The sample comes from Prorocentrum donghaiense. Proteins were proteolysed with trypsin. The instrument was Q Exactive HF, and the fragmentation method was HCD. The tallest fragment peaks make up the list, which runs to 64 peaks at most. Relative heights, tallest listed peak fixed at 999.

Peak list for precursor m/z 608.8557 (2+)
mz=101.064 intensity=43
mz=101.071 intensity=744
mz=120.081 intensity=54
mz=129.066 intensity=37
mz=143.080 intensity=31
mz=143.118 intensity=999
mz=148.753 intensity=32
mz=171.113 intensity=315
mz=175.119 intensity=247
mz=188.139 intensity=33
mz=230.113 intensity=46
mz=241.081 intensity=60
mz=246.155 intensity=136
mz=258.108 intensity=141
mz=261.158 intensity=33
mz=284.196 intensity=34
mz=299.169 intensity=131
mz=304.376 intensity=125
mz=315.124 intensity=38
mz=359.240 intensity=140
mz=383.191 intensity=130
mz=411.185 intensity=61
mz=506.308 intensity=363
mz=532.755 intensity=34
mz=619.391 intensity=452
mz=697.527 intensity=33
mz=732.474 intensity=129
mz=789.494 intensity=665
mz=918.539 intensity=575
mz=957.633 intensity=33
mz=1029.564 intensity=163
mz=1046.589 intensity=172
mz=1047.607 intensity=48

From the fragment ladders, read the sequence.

Neutral precursor mass: 1215.697 Da, from m/z 608.8557 at charge 2+.

Series: y; read from: C-terminus; start: water plus a proton (19.018):
y1 175.119: +156.101 = R
y2 246.155: +71.036 = A
y3 359.240: +113.085 = L/I
y4 506.308: +147.068 = F
y5 619.391: +113.083 = L/I
y6 732.474: +113.083 = L/I
y7 789.494: +57.020 = G
y8 918.539: +129.045 = E
y9 1046.589: +128.050 = Q
MH+ minus the last y ion: 170.12 = maybe A + V, or G + L/I; order not shown

b series, N-terminal end first, starting from the mass of a proton (1.007):
b2 171.113: +170.106 = maybe A + V, or G + L/I; order not shown
b3 299.169: +128.056 = Q

Combined: (170.106 Da)QEGLLFLAR. These steps give only the mass of each gap. L = Leu or Ile.

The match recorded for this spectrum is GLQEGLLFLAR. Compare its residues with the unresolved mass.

170.106 Da is GL, whose residues add up to 170.106.
Peptide mass: 1215.698 Da (calculated).

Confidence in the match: 0.99
What each peak is: 175.119 -> y1, 246.155 -> y2, 359.240 -> y3, 506.308 -> y4, 619.391 -> y5, 732.474 -> y6, 789.494 -> y7, 918.539 -> y8, 1046.589 -> y9, 171.113 -> b2, 299.169 -> b3, 1029.564 -> y9-NH3, 411.185 -> b4-NH3, 143.118 -> a2, 230.113 -> int(QE-CO), 258.108 -> int(QE), 261.158 -> int(LF), 284.196 -> int(GLL), 101.071 -> imm Q, 120.081 -> imm F